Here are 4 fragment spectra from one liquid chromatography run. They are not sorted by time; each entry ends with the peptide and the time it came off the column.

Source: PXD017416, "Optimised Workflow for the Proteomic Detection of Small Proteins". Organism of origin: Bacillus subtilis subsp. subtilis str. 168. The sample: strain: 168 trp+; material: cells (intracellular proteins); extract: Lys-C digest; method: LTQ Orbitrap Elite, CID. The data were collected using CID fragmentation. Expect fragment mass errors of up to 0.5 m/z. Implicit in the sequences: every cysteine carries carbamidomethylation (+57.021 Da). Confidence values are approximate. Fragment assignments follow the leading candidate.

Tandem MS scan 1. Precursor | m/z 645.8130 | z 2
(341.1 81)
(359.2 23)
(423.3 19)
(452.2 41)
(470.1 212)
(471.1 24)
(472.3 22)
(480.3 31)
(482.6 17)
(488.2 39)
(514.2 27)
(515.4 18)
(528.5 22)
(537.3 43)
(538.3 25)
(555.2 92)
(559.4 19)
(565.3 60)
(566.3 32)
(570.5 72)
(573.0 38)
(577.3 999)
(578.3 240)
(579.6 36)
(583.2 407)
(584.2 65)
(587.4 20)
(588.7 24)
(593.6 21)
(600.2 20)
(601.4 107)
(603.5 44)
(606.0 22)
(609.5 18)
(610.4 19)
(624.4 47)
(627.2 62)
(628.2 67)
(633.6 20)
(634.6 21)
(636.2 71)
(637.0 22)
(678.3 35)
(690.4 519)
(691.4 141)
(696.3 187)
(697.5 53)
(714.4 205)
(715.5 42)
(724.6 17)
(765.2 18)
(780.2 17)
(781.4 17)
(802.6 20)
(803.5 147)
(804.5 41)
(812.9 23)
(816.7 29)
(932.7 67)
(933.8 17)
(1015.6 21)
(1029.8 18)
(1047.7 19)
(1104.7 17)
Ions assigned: y4+ at 480.3; y5+ at 577.3; y6+ at 690.4; y7+ at 803.5; b4+ at 359.2; b5+ at 488.2; b6+ at 601.4; b7+ at 714.4; b10+ at 1015.6; b4-H2O+ at 341.1; b5-H2O+ at 470.1; b6-H2O+ at 583.2; b7-H2O+ at 696.3; prec-H2O++ at 637.0; b5-H2O+ isotope at 471.1; y5+ isotope at 578.3; b6-H2O+ isotope at 584.2; y6+ isotope at 691.4; b7-H2O+ isotope at 697.5; b7+ isotope at 715.5; y7+ isotope at 804.5
Call: EGGDEILPGFEK
How sure: very high
Runners-up: none
RT: 40.1 min

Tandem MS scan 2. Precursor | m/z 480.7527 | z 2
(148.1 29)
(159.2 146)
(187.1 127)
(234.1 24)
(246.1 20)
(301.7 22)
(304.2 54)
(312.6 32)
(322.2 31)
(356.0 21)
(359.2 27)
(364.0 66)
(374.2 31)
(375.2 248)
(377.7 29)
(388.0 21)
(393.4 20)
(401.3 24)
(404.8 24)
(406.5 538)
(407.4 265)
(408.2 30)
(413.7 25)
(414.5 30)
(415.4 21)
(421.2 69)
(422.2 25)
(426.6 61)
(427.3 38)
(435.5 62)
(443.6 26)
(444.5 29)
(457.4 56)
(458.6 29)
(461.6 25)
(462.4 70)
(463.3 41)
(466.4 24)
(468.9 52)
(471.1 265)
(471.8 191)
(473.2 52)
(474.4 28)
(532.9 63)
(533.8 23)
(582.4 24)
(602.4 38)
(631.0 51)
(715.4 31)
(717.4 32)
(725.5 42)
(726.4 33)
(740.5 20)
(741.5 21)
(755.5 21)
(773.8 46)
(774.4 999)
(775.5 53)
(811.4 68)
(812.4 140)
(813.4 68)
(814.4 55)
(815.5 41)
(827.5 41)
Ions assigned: y2+ at 246.1; y3+ at 374.2; y4+ at 473.2; y5+ at 602.4; y6+ at 717.4; y7+ at 774.4; b2+ at 187.1; b7+ at 715.4; a2+ at 159.2; prec-H2O++ at 471.8; y7+ isotope at 775.5
Call: SVGDEVQVK
How sure: very high
Runners-up: none
RT: 18.2 min

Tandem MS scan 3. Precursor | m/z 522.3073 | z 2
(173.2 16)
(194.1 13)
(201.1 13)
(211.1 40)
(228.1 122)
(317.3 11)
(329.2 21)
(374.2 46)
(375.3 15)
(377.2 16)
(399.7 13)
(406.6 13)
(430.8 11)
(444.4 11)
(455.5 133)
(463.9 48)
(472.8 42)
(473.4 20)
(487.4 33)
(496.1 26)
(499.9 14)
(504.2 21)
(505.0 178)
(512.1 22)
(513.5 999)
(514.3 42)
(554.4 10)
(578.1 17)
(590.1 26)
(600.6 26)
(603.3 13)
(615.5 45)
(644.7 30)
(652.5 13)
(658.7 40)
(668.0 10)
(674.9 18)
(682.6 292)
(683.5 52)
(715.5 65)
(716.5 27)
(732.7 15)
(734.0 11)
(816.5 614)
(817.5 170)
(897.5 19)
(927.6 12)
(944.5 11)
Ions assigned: y4+ at 374.2; y5+ at 487.4; y7+ at 715.5; y8+ at 816.5; y9++ at 472.8; b2+ at 228.1; b3+ at 329.2; b9+ at 897.5; y9-H2O++ at 463.9; b2-NH3+ at 211.1; prec-H2O++ at 513.5; y4+ isotope at 375.3; y7+ isotope at 716.5; y8+ isotope at 817.5
Call: VQTDLIGGIK
How sure: very high
Runners-up: none
RT: 30.6 min

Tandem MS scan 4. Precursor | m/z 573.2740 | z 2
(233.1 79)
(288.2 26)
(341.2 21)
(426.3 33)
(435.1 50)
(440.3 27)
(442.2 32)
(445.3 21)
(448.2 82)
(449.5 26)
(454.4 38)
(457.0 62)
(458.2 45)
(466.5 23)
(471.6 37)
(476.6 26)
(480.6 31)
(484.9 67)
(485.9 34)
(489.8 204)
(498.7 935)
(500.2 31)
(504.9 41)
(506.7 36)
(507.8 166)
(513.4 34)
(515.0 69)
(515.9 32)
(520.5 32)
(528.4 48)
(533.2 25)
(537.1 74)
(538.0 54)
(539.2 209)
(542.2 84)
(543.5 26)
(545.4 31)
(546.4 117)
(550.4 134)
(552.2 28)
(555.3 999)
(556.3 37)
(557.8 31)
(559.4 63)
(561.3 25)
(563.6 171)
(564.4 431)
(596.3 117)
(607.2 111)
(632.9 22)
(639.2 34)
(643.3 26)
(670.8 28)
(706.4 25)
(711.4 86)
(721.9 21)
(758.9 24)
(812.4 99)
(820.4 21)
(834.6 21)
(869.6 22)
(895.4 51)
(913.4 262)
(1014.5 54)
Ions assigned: y2+ at 233.1; y5+ at 550.4; y6+ at 607.2; y7+ at 706.4; y9+ at 820.4; b6+ at 539.2; b7+ at 596.3; b8+ at 711.4; b9+ at 812.4; b10+ at 913.4; b11+ at 1014.5; b11++ at 507.8; b10-H2O+ at 895.4; b10-H2O++ at 448.2; b11-H2O++ at 498.7; prec-H2O++ at 564.4
Call: HSTGGVGDTTTL
How sure: very high
Runners-up: none
RT: 18.6 min